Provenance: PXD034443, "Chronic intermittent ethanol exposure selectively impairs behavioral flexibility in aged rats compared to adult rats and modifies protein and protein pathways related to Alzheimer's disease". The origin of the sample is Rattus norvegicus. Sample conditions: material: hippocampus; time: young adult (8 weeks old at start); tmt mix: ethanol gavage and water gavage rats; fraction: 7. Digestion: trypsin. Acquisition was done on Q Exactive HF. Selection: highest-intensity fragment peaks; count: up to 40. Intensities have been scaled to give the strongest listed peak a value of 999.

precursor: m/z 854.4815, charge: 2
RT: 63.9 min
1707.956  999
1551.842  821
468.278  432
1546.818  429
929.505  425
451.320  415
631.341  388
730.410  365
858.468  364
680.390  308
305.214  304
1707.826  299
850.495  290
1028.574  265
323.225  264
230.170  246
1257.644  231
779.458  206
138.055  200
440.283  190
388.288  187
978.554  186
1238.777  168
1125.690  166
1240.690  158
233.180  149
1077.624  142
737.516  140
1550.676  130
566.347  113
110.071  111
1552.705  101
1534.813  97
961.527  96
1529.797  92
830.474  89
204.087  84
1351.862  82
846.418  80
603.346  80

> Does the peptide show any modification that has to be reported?
Yes. Modification entry: a TMTpro tag on the N-terminus and a TMTpro tag on K9.

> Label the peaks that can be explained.
1707.956 (p+), 468.278 (b1+), 929.505 (b5+), 451.320 (y1+), 631.341 (b2+), 730.410 (b3+), 858.468 (b4+), 680.390 (y3+), 305.214 (cleaved tag), 850.495 (y5+), 1028.574 (b6+), 1257.644 (b8+), 779.458 (y4+), 440.283 (a1+), 978.554 (y6+), 1240.690 (y8+), 1077.624 (y7+), 566.347 (y2+), 961.527 (y6-NH3+), 830.474 (a4+), 603.346 (a2+)

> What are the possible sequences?
- (+304.21)-YYVQAVNDK(+304.21) (0.99)

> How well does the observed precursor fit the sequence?
We calculate m/z 854.4817, so the error is -0.2 ppm.

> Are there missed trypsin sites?
None present.